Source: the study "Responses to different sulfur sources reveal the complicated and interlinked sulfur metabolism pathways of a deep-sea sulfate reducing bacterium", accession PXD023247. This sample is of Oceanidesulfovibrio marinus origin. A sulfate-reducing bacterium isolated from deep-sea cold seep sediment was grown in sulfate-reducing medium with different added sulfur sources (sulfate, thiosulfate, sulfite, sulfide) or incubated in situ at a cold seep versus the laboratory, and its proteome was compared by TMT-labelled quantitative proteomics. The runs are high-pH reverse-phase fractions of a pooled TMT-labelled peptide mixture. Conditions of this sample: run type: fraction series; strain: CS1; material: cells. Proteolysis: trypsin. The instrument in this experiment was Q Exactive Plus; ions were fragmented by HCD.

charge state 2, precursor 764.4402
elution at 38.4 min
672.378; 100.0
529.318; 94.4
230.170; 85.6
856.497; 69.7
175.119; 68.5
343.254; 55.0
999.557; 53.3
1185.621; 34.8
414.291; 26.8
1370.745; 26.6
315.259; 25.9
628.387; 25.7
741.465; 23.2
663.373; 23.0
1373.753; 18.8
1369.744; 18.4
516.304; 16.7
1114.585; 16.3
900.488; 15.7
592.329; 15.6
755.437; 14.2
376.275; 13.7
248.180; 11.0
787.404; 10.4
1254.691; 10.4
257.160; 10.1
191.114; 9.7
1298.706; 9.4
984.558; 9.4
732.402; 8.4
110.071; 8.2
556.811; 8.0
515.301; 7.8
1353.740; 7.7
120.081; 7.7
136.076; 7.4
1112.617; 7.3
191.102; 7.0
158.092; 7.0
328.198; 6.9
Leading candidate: (+229.16)-LADVLDQQAAVR
Est. probability: 99%
PTMs: a TMT 6/10/11-plex tag on the N-terminus | Formula: C63[13C]4H115N18[15N]O21 | Calculated monoisotopic mass: 1526.8619 Da | Explained intensity: 77% | Bond coverage: 10 of 11 | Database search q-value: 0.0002
Peaks accounted for:
672.378; 100.0 = y6
529.318; 94.4 = b3
230.170; 85.6 = intact tag
856.497; 69.7 = b6
175.119; 68.5 = y1
343.254; 55.0 = b1
999.557; 53.3 = y9
1185.621; 34.8 = y11
414.291; 26.8 = b2
1370.745; 26.6 = none
315.259; 25.9 = a1
628.387; 25.7 = b4
741.465; 23.2 = b5
663.373; 23.0 = none
1373.753; 18.8 = none
1369.744; 18.4 = none
516.304; 16.7 = none
1114.585; 16.3 = y10
900.488; 15.7 = y8
592.329; 15.6 = none
755.437; 14.2 = prec-H2O++
376.275; 13.7 = none
248.180; 11.0 = none
787.404; 10.4 = y7
1254.691; 10.4 = b10
257.160; 10.1 = y2-NH3
191.114; 9.7 = none
1298.706; 9.4 = none
984.558; 9.4 = b7
732.402; 8.4 = none
110.071; 8.2 = none
556.811; 8.0 = none
515.301; 7.8 = none
1353.740; 7.7 = none
120.081; 7.7 = none
136.076; 7.4 = none
1112.617; 7.3 = b8
191.102; 7.0 = none
158.092; 7.0 = y1-NH3
328.198; 6.9 = y3-NH3